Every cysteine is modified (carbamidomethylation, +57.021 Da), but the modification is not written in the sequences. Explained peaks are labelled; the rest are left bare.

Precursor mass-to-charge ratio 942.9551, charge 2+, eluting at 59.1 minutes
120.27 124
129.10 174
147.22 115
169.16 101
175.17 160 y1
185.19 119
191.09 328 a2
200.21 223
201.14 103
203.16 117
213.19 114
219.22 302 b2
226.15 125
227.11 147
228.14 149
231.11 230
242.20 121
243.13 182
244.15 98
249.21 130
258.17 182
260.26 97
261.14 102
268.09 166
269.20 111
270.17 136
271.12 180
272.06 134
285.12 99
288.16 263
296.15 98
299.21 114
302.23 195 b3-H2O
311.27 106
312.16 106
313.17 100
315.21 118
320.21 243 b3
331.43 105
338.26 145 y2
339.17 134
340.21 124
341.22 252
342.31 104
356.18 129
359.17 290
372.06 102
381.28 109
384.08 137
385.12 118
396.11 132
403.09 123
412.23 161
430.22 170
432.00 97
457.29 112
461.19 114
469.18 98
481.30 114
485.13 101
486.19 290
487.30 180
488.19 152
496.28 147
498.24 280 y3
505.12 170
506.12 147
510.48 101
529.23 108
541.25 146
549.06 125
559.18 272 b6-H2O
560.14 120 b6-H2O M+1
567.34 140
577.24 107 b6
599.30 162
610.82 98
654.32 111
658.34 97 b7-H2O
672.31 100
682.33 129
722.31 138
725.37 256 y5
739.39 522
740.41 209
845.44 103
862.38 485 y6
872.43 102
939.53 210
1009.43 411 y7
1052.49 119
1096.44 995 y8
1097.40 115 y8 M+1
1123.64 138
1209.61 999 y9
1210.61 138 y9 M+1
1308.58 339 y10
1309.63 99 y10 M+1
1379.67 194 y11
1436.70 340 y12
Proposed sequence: AFTEGAVLSFHNICYR
Chance of being right: 99%
Chemical formula: C85H125N23O24S; Cleavages seen: 13 of 15; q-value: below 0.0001; Taxon: Homo sapiens; Precursor neutral mass: 1883.896 Da

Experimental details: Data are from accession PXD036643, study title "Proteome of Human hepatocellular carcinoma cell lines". Sample species: Homo sapiens. Cells lysed in T-PER with sonication, FASP trypsin digestion, high-pH reversed-phase tip fractionation into six fractions; nanoLC C18 80-min gradient on Orbitrap Fusion Lumos, DDA with HCD and ion-trap MS2. The sample: run type: fraction series; strain: HCCLM3; material: cultured cells; health: hepatocellular carcinoma; medium: DMEM with 10% fetal bovine serum; extract: whole-cell lysate tryptic peptides, high-pH reversed-phase fractionated; fraction: 6. The protease used was trypsin. Spectra were acquired by HCD fragmentation. The fragment scans are low resolution (about ±0.5 m/z).